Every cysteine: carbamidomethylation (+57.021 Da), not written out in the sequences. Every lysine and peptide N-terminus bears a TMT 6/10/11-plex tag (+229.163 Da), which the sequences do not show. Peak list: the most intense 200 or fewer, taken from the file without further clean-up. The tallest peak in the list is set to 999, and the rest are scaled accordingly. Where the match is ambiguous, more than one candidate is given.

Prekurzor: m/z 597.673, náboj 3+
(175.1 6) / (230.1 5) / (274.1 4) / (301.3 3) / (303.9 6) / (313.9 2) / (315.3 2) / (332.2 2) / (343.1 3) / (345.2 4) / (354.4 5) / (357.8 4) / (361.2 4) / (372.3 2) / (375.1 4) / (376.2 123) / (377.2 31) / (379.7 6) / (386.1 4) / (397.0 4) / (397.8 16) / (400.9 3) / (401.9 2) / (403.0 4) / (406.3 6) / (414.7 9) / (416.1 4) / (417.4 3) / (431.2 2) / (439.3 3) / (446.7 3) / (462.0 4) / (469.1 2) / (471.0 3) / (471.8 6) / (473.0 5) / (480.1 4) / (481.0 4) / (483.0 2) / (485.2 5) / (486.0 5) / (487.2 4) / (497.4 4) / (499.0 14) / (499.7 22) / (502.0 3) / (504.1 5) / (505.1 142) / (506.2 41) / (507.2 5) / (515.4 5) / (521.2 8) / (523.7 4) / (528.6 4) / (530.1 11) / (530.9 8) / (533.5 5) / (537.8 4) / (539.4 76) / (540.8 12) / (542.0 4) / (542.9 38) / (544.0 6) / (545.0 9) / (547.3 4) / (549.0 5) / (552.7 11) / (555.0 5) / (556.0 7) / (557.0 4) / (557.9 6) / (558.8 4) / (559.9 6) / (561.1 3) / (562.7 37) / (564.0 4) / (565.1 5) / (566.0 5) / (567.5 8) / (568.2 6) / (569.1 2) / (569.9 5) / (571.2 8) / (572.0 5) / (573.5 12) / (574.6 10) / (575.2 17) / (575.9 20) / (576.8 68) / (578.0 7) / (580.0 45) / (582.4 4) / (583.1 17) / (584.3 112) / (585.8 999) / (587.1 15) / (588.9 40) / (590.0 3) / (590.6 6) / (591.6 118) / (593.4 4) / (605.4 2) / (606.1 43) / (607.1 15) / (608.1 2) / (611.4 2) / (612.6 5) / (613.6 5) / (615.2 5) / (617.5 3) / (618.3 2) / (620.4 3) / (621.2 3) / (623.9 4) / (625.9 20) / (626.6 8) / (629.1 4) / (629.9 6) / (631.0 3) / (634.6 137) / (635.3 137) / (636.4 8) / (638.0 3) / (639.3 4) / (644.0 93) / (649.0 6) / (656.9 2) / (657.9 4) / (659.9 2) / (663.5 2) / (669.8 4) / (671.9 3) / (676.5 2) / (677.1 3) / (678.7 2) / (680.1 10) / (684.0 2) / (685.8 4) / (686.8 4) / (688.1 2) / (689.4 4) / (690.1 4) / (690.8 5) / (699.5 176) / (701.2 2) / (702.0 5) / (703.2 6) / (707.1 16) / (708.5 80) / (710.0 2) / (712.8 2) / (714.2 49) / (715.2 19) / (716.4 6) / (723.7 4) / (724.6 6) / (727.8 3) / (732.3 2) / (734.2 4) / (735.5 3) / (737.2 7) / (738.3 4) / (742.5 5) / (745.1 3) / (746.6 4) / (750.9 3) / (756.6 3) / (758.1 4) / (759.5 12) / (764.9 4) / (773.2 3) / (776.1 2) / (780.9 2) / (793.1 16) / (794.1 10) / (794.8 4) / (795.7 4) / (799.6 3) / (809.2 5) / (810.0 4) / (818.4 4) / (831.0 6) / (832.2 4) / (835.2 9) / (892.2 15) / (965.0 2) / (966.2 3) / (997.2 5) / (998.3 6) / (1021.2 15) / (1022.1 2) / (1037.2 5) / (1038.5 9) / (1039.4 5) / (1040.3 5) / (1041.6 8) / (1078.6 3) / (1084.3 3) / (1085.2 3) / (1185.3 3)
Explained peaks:
m/z 376.2: y1 +K
m/z 505.1: y2 +E
m/z 606.1: y3 +T
m/z 539.4: y7++
m/z 714.2: b5
m/z 499.7: b7++ +PW
m/z 542.9: b8++ +S
m/z 644.0: b10++ +TT
m/z 708.5: b11++ +E
m/z 584.3: b9-H2O++
m/z 634.6: b10-H2O++
m/z 699.5: b11-H2O++
m/z 591.6: parent-H2O+++
m/z 377.2: y1 isotope
m/z 506.2: y2 isotope
m/z 607.1: y3 isotope
m/z 715.2: b5 isotope
Best match: LATQAPWSTTEK
Certainty: very strong
Mods: only the fixed ones
Chemical formula: C75[13C]8H133N17[15N]2O24
Monoisotopic mass: 1789.9980 Da
Matched intensity: 37%
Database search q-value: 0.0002
Order not shown by the fragments: L1-A5, P6-W7

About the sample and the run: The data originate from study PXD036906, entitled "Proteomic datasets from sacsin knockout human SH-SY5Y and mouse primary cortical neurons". Species sampled: Mus musculus. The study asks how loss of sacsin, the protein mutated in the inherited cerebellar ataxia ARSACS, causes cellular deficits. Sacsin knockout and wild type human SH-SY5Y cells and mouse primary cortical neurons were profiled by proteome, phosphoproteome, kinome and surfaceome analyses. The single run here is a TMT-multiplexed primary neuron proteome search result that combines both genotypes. enzyme=trypsin. Tandem mass spectra were obtained by CID. Expect fragment mass errors of up to 0.5 m/z.